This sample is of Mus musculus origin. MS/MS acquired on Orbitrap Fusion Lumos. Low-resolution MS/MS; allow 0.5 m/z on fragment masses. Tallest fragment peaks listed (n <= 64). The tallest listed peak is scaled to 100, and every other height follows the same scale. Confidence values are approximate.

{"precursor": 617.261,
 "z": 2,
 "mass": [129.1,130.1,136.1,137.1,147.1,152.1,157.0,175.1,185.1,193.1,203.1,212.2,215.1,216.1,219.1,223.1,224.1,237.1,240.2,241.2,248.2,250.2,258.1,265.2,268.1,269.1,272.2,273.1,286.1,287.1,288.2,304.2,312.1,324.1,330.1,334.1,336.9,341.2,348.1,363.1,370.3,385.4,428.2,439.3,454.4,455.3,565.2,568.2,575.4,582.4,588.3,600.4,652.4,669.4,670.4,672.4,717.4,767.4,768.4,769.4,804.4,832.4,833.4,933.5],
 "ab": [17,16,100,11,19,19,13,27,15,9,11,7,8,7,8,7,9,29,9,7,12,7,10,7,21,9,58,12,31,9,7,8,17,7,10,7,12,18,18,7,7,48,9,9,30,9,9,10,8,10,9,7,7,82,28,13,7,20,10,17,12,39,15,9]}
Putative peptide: DSTYSQLS(ph)PR
Reliability: 90%
Next best: DSTYS(ph)QLSPR (prob. 5%)
Positional isomers that this scan does not fully resolve.
PTMs: phosphorylation on S8
Chemical formula: C48H77N14O22P
Calculated mass: 1232.5074 Da
Matched intensity: 51%
Species: Mus musculus
Neutral mass: 1232.507 Da
Order taken from the database: D1-S2, S5-L7, P9-R10
Fragment ions for the first candidate: 272.2 -> y2 +PR, 439.3 -> y3 +S(ph), 767.4 -> y6 +SQL, 203.1 -> b2 +DS, 304.2 -> b3 +T, 341.2 -> y3-H3PO4, 454.4 -> y4-H3PO4, 582.4 -> y5-H3PO4, 669.4 -> y6-H3PO4, 832.4 -> y7-H3PO4, 933.5 -> y8-H3PO4, 185.1 -> b2-H2O, 286.1 -> b3-H2O, 175.1 -> y1 or a2, 568.2 -> precursor-H3PO4^2+, 136.1 -> imm. Y, 455.3 -> y4-H3PO4 M+1, 670.4 -> y6-H3PO4 M+1, 768.4 -> y6 M+1, 833.4 -> y7-H3PO4 M+1